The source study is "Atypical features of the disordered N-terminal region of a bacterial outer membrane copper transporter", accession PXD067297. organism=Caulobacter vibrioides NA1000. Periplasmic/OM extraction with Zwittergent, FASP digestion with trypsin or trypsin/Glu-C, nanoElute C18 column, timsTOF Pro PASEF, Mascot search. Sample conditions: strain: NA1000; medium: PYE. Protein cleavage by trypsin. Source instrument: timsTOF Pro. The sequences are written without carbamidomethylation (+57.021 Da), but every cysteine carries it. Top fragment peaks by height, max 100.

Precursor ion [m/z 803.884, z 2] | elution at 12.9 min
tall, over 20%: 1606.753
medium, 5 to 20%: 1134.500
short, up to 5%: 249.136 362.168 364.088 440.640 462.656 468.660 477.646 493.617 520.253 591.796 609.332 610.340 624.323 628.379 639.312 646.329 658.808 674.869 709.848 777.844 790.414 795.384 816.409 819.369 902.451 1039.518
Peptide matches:
1. MGEHLHNCPDLKR - 90%
Modifications: only the fixed ones; Chemical formula: C66H107N23O20S2; Theoretical neutral mass: 1605.7504 Da; Source protein: 3-methylmercaptopropionyl-CoA ligase (CCNA_01382, A0A0H3C6D9); Protein positions: 160-172; Species: Caulobacter vibrioides; Precursor neutral mass: 1605.753 Da; Stretches of unproven order: M1-G2, E3-L5, P9-R13
Identified fragments: 628.379 [y5]; 902.451 [y7]; 1039.518 [y8]; 520.253 [y8(2+)]; 709.848 [y11(2+)]; 819.369 [b7]; 795.384 [p-NH3(2+)]; 1606.753 [p]